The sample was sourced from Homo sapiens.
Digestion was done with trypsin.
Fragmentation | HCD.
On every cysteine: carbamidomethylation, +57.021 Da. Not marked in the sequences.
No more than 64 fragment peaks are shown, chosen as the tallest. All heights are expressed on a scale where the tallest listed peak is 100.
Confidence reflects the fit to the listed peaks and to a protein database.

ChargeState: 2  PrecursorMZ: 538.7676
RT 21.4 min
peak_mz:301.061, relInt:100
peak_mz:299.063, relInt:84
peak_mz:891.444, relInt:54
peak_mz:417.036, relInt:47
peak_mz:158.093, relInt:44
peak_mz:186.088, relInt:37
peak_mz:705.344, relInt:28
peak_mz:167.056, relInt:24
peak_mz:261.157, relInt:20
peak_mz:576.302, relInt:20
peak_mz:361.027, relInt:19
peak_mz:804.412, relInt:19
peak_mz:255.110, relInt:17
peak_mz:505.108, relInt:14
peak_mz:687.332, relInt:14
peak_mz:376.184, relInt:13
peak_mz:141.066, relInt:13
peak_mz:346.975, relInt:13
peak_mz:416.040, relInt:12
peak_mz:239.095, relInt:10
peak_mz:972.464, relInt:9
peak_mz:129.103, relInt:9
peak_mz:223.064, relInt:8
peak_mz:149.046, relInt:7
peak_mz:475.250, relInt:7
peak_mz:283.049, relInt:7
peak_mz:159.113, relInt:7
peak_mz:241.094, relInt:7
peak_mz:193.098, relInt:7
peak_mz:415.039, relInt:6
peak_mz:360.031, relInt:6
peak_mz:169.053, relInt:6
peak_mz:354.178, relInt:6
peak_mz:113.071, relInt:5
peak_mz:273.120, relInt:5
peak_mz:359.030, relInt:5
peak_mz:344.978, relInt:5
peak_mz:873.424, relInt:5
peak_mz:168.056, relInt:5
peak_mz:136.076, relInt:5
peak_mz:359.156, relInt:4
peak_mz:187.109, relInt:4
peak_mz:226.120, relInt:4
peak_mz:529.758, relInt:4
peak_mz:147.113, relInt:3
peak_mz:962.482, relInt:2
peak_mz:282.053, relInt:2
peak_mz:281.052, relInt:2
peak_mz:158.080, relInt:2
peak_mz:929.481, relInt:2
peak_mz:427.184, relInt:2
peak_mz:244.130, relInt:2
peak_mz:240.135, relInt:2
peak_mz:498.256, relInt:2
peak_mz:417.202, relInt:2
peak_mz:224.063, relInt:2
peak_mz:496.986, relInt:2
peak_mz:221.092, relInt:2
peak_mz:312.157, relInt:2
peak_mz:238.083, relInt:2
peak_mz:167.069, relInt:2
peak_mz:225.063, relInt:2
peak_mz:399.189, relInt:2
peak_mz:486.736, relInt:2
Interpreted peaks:
| m/z | ion |
|---|---|
| 891.44 | y8+ |
| 158.09 | a2+ |
| 186.09 | b2+ |
| 705.34 | y6+ |
| 261.16 | y2+ |
| 576.30 | y5+ |
| 804.41 | y7+ |
| 255.11 | b3-H2O+ |
| 687.33 | y6-H2O+ |
| 376.18 | y3+ |
| 129.10 | y1-H2O+ |
| 475.25 | y4+ |
| 354.18 | b4-H2O+ |
| 273.12 | b3+ |
| 359.16 | y3-NH3+ |
| 529.76 | precursor-H2O++ |
| 147.11 | y1+ |
| 962.48 | y9+ |
| 244.13 | y2-NH3+ |
| 417.20 | int(SVET) |
Assignment: NASVETVDNK
Match probability: 0.99
PTMs: none; Elemental formula: C43H73N13O19; Monoisotopic mass: 1075.5146 Da; Error: +5.6 ppm; Bond coverage: 9 of 9; Protein match: Uncharacterized protein C11orf24 (C11orf24, Q96F05); Protein's organism: Homo sapiens; Precursor neutral mass: 1075.521 Da